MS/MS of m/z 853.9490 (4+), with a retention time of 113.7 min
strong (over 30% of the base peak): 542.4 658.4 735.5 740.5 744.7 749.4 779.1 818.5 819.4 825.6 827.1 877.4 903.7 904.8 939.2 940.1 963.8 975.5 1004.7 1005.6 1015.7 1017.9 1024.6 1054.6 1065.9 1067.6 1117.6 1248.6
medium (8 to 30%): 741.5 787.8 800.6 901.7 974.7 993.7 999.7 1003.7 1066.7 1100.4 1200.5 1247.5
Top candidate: SR(+6.02)QELEQHSVDTASTSDAVTFITYVQSLK(+4.03)R(+6.02)
How sure: secure, 99%
Modified residues: a heavy SILAC label on R2, a SILAC label on K29 and a heavy SILAC label on R30 | Calculated mass: 3411.7611 Da | Explained intensity: 40% | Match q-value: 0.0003 | Species: Homo sapiens | Precursor neutral mass: 3411.767 Da | Order not fixed by the main ion series: S1-E6, S9-D11, T12-A13, T15-A18, T20-F21, V25-R30
Fragment matches: {"y6": 740.5, "y7": 903.7, "y8": 1004.7, "y9": 1117.6, "y17^2": 963.8, "y22^3": 800.6, "b6": 749.4, "b7": 877.4, "b11^2": 658.4, "b13^2": 744.7, "b14^2": 787.8, "b18^2": 974.7, "b19^2": 1024.6, "y22^2 or b10": 1200.5, "y8 M+1": 1005.6}

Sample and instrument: The sample was obtained from Homo sapiens. Conditions of this sample: strain: RPE-1; material: cell lysate; extract: GFP nanotrap immunoprecipitation; silac channels: GFP (light), GFP-SNX3 (medium), GFP-SNX12 (heavy). Proteolysis was carried out with trypsin. Peptides were fragmented with CID and the spectra were recorded on LTQ Orbitrap Velos. Fragment m/z values are accurate only to about 0.5.